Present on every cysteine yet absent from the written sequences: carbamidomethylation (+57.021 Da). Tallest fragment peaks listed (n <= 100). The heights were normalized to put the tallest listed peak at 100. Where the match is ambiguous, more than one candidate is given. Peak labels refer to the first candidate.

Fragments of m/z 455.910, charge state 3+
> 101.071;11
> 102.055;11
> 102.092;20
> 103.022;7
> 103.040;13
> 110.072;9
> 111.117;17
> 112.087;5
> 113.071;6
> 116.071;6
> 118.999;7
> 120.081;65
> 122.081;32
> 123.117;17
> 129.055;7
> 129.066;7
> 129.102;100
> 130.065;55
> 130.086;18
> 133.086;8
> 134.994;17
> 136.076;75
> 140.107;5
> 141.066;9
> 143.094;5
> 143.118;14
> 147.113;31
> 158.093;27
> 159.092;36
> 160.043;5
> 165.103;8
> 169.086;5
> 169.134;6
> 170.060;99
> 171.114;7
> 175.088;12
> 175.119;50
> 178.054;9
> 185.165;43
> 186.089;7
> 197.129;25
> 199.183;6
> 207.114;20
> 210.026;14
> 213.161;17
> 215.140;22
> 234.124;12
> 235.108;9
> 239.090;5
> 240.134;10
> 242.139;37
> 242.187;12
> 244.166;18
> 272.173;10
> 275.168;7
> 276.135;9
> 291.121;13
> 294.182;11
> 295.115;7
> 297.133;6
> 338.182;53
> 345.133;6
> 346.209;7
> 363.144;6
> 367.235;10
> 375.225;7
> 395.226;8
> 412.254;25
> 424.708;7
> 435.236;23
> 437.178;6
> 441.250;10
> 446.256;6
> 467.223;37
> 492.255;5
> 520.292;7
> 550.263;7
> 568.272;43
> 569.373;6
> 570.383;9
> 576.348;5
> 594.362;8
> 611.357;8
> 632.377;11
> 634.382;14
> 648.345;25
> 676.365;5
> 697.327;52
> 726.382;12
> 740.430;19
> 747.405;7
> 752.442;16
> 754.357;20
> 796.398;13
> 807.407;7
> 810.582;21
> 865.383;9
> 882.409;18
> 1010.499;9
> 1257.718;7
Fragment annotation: y(1) = 175.119, y(2) = 338.182, y(3) = 467.223, y(4) = 568.272, y(5) = 754.357, y(6) = 882.409, y(7) = 1010.499, y(1)-NH3 = 158.093, y(4)-H2O = 550.263, y(6)-NH3 = 865.383, b(5)-H2O = 594.362, b(7)-H2O^2 = 441.250, a(1) = 102.055, a(2) = 215.140, immonium Q = 101.071, immonium R-NH3 = 112.087, immonium Y = 136.076, immonium W = 159.092
Ranked matches:
#1 ELLKQWTEYR (very strong)
Mods: none
Theoretical neutral mass: 1364.7089 Da
Bonds covered: 7 of 9
Observed mass: 1364.708 Da

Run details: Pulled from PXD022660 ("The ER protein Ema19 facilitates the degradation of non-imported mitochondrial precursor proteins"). Organisms in this study: Chlamydomonas reinhardtii and Saccharomyces cerevisiae. Experimental condition: material: cell lysate; medium: full medium with 2% glucose; extract: GFP-Trap co-immunoprecipitation, on-bead tryptic digest. Digestion protease: trypsin. The instrument was Q Exactive HF. Where isotope peaks gave a fragment's charge, it was converted to its singly charged m/z.